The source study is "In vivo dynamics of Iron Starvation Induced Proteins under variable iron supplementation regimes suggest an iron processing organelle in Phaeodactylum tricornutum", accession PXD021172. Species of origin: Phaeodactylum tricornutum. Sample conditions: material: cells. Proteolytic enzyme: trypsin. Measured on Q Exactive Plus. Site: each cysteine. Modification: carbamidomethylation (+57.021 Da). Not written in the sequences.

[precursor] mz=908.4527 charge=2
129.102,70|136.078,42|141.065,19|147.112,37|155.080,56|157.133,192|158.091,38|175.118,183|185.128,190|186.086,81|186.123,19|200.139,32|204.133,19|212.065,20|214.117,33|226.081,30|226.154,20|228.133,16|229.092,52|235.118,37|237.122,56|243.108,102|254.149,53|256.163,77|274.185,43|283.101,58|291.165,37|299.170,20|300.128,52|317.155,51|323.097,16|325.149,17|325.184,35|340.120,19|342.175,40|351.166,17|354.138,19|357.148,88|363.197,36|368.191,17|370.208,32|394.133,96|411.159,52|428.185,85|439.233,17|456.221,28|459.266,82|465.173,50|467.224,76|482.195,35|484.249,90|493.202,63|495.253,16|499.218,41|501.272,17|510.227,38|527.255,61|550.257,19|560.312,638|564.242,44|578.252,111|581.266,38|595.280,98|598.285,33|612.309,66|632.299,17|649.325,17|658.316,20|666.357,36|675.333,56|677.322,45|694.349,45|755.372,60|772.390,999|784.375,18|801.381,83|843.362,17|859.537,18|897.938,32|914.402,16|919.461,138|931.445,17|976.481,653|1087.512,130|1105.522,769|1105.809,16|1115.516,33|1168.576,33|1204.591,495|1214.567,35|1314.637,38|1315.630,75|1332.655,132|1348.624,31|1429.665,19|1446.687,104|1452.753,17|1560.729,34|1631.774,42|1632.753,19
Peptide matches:
#1 AIANNQVEGFPDTGQVR, probability 99%
Mods: none
Molecular formula: C77H122N24O27
Monoisotopic mass: 1814.8911 Da
Bonds covered: 14 of 16
Protein: ABC transporter domain-containing protein (PHATRDRAFT_27838, B7G0T6)
Neutral mass: 1814.891 Da
What each peak is:
a_2+: 157.133
y_1-NH3+: 158.091
y_1+: 175.118
b_2+: 185.128
int(AN): 186.086
int(QV-CO): 200.139
int(QV): 228.133
int(NN): 229.092
int(NQ): 243.108
b_3+: 256.163
y_2+: 274.185
int(IAN): 299.170
int(ANN): 300.128
int(NQV): 342.175
int(NNQ): 357.148
b_4+: 370.208
int(ANNQ): 428.185
int(NNQV): 456.221
y_4+: 459.266
b_5-NH3+: 467.224
b_5+: 484.249
y_5+: 560.312
b_6-NH3+: 595.280
int(PDTGQV): 598.285
b_6+: 612.309
y_6-NH3+: 658.316
y_6+: 675.333
b_7-NH3+: 694.349
y_7-NH3+: 755.372
y_7+: 772.390
y_8+: 919.461
y_9+: 976.481
y_10-H2O+: 1087.512
y_10+: 1105.522
y_11+: 1204.591
y_12-H2O+: 1314.637
y_12-NH3+: 1315.630
y_12+: 1332.655
y_13-NH3+: 1429.665
y_13+: 1446.687
y_14+: 1560.729
y_15+: 1631.774